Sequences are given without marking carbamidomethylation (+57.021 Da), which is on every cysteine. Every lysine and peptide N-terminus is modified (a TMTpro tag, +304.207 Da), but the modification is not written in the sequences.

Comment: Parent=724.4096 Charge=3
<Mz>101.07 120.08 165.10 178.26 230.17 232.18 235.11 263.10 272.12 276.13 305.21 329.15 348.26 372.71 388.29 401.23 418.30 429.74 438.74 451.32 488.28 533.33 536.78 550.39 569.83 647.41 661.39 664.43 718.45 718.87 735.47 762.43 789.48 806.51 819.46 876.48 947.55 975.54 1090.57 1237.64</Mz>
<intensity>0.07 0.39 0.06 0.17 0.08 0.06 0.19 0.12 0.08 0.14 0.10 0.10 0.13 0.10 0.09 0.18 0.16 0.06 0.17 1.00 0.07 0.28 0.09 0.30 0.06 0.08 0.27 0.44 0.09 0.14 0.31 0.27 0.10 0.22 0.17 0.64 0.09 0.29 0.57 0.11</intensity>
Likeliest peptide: LDQTGGVDFQAANVK (probable, 90%)
Mods: only the fixed ones | Molecular formula: C83[13C]14H157N21[15N]4O30 | Theoretical neutral mass: 2170.1879 Da | Matched intensity: 81% | Backbone bonds with an ion: 14 of 14 | Protein: Titin (Ttn, A2ASS6) | Residues: 13959-13973 | Order not fixed by the main ion series: none
Peak labels: 101.07 Imm-Q, 120.08 Imm-F, 235.11 int DF-CO, 263.10 int DF, 272.12 int GVD, 276.13 int FQ, 305.21 cleaved tag, 329.15 int GGVD, 418.30 b1, 451.32 y1, 533.33 b2, 550.39 y2, 647.41 y3-NH3, 661.39 b3, 664.43 y3, 735.47 y4, 762.43 b4, 789.48 y5-NH3, 806.51 y5, 819.46 b5, 876.48 b6, 947.55 a7, 975.54 b7, 1090.57 b8, 1237.64 b9

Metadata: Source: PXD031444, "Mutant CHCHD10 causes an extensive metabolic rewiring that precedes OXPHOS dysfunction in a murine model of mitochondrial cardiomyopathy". The sample under study is from Mus musculus. Conditions of this sample: material: heart. The sample was digested using trypsin. Instrument: Orbitrap Fusion Lumos; fragmentation: HCD.